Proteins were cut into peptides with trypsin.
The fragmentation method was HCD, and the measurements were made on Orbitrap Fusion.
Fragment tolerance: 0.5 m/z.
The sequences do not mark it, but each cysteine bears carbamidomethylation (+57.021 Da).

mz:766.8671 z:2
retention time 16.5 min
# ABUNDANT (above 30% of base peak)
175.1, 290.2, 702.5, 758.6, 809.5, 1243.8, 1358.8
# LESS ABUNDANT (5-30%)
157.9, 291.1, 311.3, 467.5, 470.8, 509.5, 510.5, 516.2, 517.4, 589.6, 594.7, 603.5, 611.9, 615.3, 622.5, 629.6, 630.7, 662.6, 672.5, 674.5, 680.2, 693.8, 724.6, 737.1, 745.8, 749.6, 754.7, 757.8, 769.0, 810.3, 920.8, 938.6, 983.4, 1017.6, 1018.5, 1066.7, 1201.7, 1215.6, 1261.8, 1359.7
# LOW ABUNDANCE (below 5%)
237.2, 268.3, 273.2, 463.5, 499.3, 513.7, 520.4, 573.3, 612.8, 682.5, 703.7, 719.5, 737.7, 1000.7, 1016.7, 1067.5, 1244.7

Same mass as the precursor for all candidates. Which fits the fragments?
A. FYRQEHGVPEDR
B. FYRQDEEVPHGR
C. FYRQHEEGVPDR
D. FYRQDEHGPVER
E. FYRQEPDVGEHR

(A)
Matching b and y ions: 18 for A, 9 for B, 13 for C, 10 for D and 10 for E.

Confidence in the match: 99%
Interpreted peaks: 175.1 y1+; 1358.8 b11+; 290.2 y2+; 1243.8 b10+; 809.5 y7+; 1017.6 b8+; 757.8 prec-H2O++; 1359.7 b11+ M+1; 724.6 b5+; 516.2 y4+; 1066.7 y9+; 467.5 b3+; 672.5 y6+; 938.6 y8+; 680.2 b11++; 611.9 y10++; 1018.5 b8+ M+1; 1215.6 a10+; 517.4 y4+ M+1; 311.3 b2+; 615.3 y5+; 1244.7 b10+ M+1; 1067.5 y9+ M+1; 499.3 y4-NH3+; 1000.7 b8-NH3+